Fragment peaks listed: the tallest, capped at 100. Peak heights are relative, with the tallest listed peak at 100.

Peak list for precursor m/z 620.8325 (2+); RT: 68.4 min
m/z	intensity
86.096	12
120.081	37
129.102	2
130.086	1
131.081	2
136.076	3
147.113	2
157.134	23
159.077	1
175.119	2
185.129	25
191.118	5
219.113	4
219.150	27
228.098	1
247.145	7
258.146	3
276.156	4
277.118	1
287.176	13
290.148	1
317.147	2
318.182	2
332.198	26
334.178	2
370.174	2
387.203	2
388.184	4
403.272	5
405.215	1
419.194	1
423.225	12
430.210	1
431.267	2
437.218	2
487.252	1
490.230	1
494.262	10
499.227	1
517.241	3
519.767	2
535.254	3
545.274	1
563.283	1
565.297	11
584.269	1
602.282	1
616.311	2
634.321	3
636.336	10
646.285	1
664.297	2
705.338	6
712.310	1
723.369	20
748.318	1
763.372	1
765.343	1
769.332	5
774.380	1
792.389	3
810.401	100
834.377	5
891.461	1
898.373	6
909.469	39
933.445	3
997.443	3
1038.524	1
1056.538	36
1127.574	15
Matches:
  IAFVSSAAAFEK 99%
Mods: none | Formula: C58H89N13O17 | Protein: Maintenance of Photosystem II under High light 2 C-terminal domain-containing protein (KIW84_041312, A0A9D4X9L1) | Location: 190-201 | Protein's organism: Pisum sativum | Observed mass: 1239.650 Da
Ion assignments: 147.113 y1; 276.156 y2; 423.225 y3; 494.262 y4; 565.297 y5; 636.336 y6; 723.369 y7; 810.401 y8; 909.469 y9; 1056.538 y10; 1127.574 y11; 185.129 b2; 332.198 b3; 431.267 b4; 129.102 y1-H2O; 130.086 y1-NH3; 258.146 y2-H2O; 405.215 y3-H2O; 792.389 y8-H2O; 891.461 y9-H2O; 1038.524 y10-H2O; 519.767 y10-H2O 2+; 157.134 a2; 403.272 a4; 191.118 int(AF-CO); 219.113 int(AF); 219.150 int(FV-CO); 247.145 int(FV); 277.118 int(FE); 317.147 int(SSAA); 318.182 int(AFV); 334.178 int(FVS); 419.194 int(AAFE); 86.096 imm L/I; 120.081 imm F
Likely interfering peptide: SAENSLYVVEGM(ox)QFDR (3+), giving 159.077 b2; 175.119 y1; 290.148 y2; 437.218 y3; 602.282 b6; 712.310 y5; 765.343 b7; 769.332 y6; 898.373 y7; 997.443 y8

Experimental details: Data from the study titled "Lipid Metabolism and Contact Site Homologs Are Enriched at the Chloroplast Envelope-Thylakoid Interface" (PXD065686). The biological material was derived from Lathyrus oleraceus. Experimental condition: material: chloroplast membrane fraction; extract: sucrose gradient membrane fraction, in-gel tryptic digest. Protein cleavage by trypsin. Which instrument? Orbitrap Eclipse.